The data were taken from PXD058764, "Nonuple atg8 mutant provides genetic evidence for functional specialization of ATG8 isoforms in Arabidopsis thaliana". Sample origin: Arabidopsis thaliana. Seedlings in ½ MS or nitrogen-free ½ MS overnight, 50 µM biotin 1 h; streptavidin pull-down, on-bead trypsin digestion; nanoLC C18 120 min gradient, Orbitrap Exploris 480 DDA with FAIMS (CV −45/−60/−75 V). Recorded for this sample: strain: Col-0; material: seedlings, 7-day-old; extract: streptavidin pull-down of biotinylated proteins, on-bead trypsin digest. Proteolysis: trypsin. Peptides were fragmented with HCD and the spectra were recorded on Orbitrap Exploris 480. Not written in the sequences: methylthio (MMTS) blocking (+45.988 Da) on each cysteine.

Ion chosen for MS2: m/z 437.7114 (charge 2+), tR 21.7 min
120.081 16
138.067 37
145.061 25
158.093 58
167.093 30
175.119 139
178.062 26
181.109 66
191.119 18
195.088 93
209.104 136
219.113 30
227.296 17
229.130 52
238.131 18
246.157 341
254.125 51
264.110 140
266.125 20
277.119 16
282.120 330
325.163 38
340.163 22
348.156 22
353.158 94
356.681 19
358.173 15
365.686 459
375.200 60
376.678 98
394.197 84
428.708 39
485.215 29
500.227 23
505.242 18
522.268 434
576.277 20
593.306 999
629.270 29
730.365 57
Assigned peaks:
- y1 +R, 175.119
- y2 +A, 246.157
- y5 +M(+15.99)TV, 593.306
- y6 +H, 730.365
- y6^2+, 365.686
- y7^2+ +G, 394.197
- b2 +SG, 145.061
- b3 +H, 282.120
- b6 +M(+15.99)TV, 629.270
- y1-NH3, 158.093
- y2-NH3, 229.130
- y5-NH3, 576.277
- y6-H2O^2+, 356.681
- b3-H2O, 264.110
- a3, 254.125
- prec-H2O^2+, 428.708
- int GH-CO, 167.093
- int GH, 195.088
- int M(+15.99)TV, 348.156
- int HM(+15.99)TV, 485.215
Assignment: SGHM(+15.99)TVAR [more likely than not, 70%]; or none of these [less likely, 30%]
Measured neutral mass: 873.408 Da